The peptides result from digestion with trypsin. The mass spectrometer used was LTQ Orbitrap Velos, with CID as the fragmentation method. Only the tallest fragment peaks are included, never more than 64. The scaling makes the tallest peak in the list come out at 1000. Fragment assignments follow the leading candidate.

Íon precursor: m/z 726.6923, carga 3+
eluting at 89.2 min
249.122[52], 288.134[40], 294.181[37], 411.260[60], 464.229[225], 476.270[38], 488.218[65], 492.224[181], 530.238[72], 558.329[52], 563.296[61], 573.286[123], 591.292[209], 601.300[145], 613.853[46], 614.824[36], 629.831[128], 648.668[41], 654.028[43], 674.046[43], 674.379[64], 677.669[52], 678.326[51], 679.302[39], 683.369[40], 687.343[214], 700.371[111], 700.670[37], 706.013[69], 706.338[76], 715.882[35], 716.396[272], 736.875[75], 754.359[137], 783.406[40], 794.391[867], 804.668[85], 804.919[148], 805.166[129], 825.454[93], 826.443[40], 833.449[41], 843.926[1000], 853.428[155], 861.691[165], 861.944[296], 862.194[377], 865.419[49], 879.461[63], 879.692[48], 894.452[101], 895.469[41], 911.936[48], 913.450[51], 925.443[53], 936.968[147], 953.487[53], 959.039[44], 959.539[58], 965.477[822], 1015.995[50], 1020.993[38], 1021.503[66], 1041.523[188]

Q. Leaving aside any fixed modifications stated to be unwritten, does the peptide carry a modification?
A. No.

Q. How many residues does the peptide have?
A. Number of residues: 19.

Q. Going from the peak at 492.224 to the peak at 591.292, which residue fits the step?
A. A difference of 99.068 is observed; it matches valine (V), residue mass 99.068.

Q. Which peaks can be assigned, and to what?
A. 249.122 is b2, 288.134 is b3-H2O, 411.260 is internal-LSPL, 464.229 is a4, 492.224 is b4, 563.296 is a5, 573.286 is y10++, 591.292 is b5, 629.831 is y11++, 677.669 is y18+++, 687.343 is y12++, 736.875 is y13++, 794.391 is y14++, 843.926 is y15++, 936.968 is y16++, 965.477 is y17++, 1015.995 is y18++, 1041.523 is y9-NH3

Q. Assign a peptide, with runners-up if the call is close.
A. FTGWVDVDLSPLGMEEARR
Confidence in the match: near certain